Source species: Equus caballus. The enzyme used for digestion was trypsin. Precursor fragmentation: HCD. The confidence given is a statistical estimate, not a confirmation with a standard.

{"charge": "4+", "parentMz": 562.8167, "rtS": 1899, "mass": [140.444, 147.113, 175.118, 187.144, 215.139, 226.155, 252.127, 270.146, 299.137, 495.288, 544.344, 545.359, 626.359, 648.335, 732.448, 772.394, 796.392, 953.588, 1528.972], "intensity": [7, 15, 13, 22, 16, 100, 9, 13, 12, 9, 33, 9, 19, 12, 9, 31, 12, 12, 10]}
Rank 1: SGPKPFSAPKPGGSPSPKPATKK
Certainty: 60%
Observed mass: 2247.238 Da
Peaks accounted for: 147.11: y1 | 270.15: int(PAT) | 299.14: int(PGGS) | 544.34: y5 | 626.36: y13(2+) | 648.34: b14(2+) | 772.39: b8 | 953.59: y9